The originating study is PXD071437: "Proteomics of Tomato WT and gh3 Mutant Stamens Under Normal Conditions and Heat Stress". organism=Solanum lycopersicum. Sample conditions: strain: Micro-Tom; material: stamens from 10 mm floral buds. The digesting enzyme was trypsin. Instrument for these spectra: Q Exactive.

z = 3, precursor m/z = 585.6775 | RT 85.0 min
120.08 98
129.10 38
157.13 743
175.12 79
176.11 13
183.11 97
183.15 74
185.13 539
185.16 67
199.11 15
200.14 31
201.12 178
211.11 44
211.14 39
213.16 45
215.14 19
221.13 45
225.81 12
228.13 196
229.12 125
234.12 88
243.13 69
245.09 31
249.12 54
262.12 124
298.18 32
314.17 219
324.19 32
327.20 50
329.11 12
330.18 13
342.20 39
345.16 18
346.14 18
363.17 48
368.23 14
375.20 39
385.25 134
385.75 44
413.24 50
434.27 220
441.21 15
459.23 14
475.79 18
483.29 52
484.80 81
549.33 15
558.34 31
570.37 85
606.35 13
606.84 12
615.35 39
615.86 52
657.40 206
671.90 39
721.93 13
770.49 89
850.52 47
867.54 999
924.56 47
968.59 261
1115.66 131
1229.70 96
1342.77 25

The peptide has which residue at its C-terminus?
Arginine [R].

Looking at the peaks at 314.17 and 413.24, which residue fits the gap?
With a residue mass of 99.07, valine (V) matches the gap of 99.07.

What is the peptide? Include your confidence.
ALEVLNFTPLSGKPIR
How sure: 99%

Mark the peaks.
867.54 y8; 157.13 a2; 185.13 b2; 968.59 y9; 434.27 y8 2+; 314.17 b3; 657.40 y6; 228.13 internal LN; 201.12 internal LS; 385.25 y3; 1115.66 y10; 229.12 internal EV; 262.12 internal NF; 120.08 Imm-F; 183.11 internal LS-H2O; 1229.70 y11; 770.49 y7; 234.12 internal NF-CO; 570.37 y5; 484.80 y9 2+; 175.12 y1; 183.15 internal PL-CO; 243.13 internal LE; 185.16 internal VL-CO; 249.12 internal FT; 615.86 y11 2+ 13C; 483.29 internal PLSGK; 327.20 internal VLN; 413.24 b4; 363.17 internal NFT; 850.52 y8-NH3; 213.16 internal VL; 221.13 internal FT-CO; 385.75 y7 2+; 211.11 internal EV-H2O; 615.35 y11 2+; 375.20 internal LNF; 211.14 internal PL; 342.20 internal LEV; 671.90 y12 2+; 298.18 internal PLS; 324.19 internal LEV-H2O; 200.14 internal LN-CO; 558.34 y10 2+; 215.14 internal LE-CO; 345.16 internal NFT-H2O; 475.79 y9-H2O 2+; 549.33 y10-H2O 2+; 199.11 internal TP; 368.23 y3-NH3; 606.35 y11-H2O 2+; 606.84 y11-NH3 2+

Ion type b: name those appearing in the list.
b2, b3 and b4.

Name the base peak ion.
The signal at m/z 867.54 is annotated y8: the last 8 residues (PLSGKPIR), charge 1+.

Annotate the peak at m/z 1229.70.
The ion observed at m/z 1229.70 is y11. It represents the last 11 residues (NFTPLSGKPIR), charge 1+.

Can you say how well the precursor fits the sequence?
With a calculated m/z of 585.6770, the error comes to +0.9 ppm.